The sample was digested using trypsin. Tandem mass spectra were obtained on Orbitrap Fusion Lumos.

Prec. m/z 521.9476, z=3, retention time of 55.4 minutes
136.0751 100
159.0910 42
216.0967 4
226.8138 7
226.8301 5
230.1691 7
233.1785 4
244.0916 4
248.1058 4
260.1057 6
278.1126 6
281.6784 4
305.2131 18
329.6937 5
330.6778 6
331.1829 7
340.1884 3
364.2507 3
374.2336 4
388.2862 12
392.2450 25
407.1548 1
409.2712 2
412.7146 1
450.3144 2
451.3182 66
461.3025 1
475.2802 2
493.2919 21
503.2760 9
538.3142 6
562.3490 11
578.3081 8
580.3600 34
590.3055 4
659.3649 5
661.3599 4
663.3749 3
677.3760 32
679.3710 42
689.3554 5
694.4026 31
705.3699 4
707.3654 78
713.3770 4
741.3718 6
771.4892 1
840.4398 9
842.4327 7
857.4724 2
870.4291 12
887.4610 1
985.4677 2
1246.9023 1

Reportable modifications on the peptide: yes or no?
Yes, namely a TMTpro tag on the N-terminus and a TMTpro tag on K7.

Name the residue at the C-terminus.
K = lysine.

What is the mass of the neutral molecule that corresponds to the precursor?
First m/z − 1.00728, then × 3: 1562.821 Da.

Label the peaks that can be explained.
[(136.08, "imm Y"), (159.09, "imm W"), (216.10, "internal NE-CO"), (244.09, "internal NE"), (278.11, "internal YN"), (281.68, "y2-H2O^2"), (305.21, "cleaved tag"), (364.25, "a1"), (392.25, "b1"), (407.15, "internal YNE"), (451.32, "y1"), (493.29, "a2"), (503.28, "b2-H2O"), (562.35, "y2-H2O"), (580.36, "y2"), (677.38, "y3-NH3"), (679.37, "a3"), (689.36, "b3-H2O"), (694.40, "y3"), (707.37, "b3"), (840.44, "y4-NH3"), (842.43, "a4"), (857.47, "y4"), (870.43, "b4")]

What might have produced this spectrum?
(+304.21)-SEWYNEK(+304.21)
Est. probability: 98%
Could also be: nothing close

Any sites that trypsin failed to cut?
No site was missed.

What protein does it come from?
Small ribosomal subunit protein uS3 (rpsC, Q6MJ20), residues 165 to 171.